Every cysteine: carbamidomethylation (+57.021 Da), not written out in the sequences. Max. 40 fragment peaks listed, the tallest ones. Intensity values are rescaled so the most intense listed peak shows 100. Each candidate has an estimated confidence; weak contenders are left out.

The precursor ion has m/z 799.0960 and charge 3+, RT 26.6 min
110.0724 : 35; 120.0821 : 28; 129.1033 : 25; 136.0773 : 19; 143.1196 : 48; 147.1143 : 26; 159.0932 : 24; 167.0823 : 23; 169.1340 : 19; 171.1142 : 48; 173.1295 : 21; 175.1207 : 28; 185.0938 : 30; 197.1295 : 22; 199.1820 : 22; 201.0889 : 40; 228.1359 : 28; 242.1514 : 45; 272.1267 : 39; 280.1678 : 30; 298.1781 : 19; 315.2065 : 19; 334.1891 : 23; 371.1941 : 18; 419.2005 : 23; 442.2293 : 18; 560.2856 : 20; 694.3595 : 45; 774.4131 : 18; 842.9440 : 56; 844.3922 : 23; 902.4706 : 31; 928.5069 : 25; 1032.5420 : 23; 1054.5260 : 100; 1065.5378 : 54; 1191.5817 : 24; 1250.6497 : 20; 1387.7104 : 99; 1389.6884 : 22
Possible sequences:
* GIAEAVGLPSIPVHPIGYYDAQK (probable, 90%)
Molecular formula: C111H171N27O32 | Monoisotopic mass: 2394.2583 Da | Precursor mass error: +3.3 ppm | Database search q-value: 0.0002 | Protein's organism: Homo sapiens | Order taken from the database: G1-I2, V6-L8, P9-I11, P12-V13, P15-I16, G17-Q22
Ion assignments: y1 (147.1143) | y7 (844.3922) | y9 (1054.5260) | y10 (1191.5817) | y12 (1387.7104) | y12^2 (694.3595) | y15^2 (842.9440) | b2 (171.1142) | b3 (242.1514) | b4 (371.1941) | b5 (442.2293) | y1-H2O (129.1033) | a2 (143.1196) | PS-H2O internal (167.0823) | PV-CO internal (169.1340) | PS internal (185.0938) | PV internal (197.1295) | AE internal (201.0889) | AVG internal (228.1359) | AEA internal (272.1267) | LPS-H2O internal (280.1678) | LPS internal (298.1781) | PVH internal (334.1891) | immonium H (110.0724) | immonium Y (136.0773)

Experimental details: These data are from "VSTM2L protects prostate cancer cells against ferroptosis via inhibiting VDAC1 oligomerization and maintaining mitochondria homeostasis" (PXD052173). Biological source: Homo sapiens. Sample details: strain: LNCaP; material: cells; health: prostate cancer; genotype: overexpression of Flag-VDAC1; treatment: anti-Flag pull-down of VDAC1; extract: anti-Flag immunoprecipitate, gel bands. The proteins underwent trypsin digestion. Fragmentation was carried out by HCD, with Q Exactive HF as the instrument.